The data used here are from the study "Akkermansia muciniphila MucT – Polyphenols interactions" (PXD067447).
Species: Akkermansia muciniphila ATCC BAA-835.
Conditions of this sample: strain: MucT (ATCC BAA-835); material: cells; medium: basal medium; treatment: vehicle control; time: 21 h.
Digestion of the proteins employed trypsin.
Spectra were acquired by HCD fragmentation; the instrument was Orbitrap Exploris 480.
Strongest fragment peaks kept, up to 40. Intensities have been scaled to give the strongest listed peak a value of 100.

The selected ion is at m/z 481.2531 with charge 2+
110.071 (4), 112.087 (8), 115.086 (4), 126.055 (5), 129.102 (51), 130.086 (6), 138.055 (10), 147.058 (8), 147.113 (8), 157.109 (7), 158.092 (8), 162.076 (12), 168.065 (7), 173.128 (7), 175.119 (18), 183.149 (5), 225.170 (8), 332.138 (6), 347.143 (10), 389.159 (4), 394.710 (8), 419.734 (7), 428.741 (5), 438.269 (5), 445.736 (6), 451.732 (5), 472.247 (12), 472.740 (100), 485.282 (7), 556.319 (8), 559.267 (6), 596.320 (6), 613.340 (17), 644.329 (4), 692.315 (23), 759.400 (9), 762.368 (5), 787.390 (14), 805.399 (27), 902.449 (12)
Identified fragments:
175.119	y1 +R
692.315	y6
805.399	y7 +I
485.282	b4
556.319	b5 +A
613.340	b6 +G
787.390	b7 +C[Propionamide]
157.109	y1-H2O
158.092	y1-NH3
332.138	y2-NH3
389.159	y3-NH3
596.320	b6-NH3
472.247	prec-H2O++
472.740	prec-NH3++
112.087	imm(R-NH3)
Putative peptide: RISQAGC[Propionamide]R
Match confidence: fairly high
Runners-up: none in contention
Modifications: propionamide on C7; Elemental formula: C37H68N16O12S; Calculated mass: 960.4923 Da; Precursor error: -0.7 ppm; Matched intensity: 55%; Bonds covered: 6 of 7; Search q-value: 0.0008; Source protein: Alanine racemase (Amuc_2011, B2UP50); Position in protein: 72-79; Protein's organism: Akkermansia muciniphila; Observed mass: 960.492 Da; Order taken from the database: S3-Q4